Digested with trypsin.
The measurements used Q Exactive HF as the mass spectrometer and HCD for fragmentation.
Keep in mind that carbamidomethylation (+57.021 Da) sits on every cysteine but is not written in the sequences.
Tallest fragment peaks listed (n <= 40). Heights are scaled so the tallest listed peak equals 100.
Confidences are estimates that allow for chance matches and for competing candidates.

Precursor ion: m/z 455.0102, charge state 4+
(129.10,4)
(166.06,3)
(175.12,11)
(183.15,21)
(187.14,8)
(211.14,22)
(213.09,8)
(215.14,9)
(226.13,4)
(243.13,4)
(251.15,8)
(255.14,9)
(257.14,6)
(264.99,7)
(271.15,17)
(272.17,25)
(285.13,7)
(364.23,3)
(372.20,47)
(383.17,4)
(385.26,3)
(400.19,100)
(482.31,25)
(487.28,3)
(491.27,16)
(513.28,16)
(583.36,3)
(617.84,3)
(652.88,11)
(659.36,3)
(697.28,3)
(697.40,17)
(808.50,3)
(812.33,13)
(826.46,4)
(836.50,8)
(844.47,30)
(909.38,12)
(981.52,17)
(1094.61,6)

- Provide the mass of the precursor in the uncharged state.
  (m/z − 1.00728) × 4 = 1816.012 Da.

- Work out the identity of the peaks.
  175.12 -> y(1); 272.17 -> y(2); 385.26 -> y(3); 482.31 -> y(4); 583.36 -> y(5); 697.40 -> y(6); 844.47 -> y(7); 981.52 -> y(8); 491.27 -> y(8) 2+; 1094.61 -> y(9); 652.88 -> y(11) 2+; 271.15 -> b(2); 400.19 -> b(3); 513.28 -> b(4); 257.14 -> b(4) 2+; 836.50 -> b(7); 487.28 -> b(8) 2+; 617.84 -> b(10) 2+; 255.14 -> y(2)-NH3; 826.46 -> y(7)-H2O; 383.17 -> b(3)-NH3; 659.36 -> b(11)-H2O 2+; 372.20 -> a(3); 808.50 -> a(7); 183.15 -> IP-CO internal; 211.14 -> IP internal; 215.14 -> EI-CO internal; 243.13 -> EI internal; 251.15 -> IH internal; 285.13 -> HF internal; 364.23 -> LIH internal

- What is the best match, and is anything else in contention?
  RNEIPLIHFNTPIPR
ID confidence: 99%

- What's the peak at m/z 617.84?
  The annotation at m/z 617.84 is b(10) 2+, which stands for the first 10 residues (RNEIPLIHFN), charge 2+.

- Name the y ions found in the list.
  y1, y2, y3, y4, y5, y6, y7, y8, y9 and y11.

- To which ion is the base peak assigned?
  m/z 400.19 corresponds to b(3), i.e. the first 3 residues (RNE), charge 1+.

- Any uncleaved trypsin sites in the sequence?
  Missed sites: 1, after R1.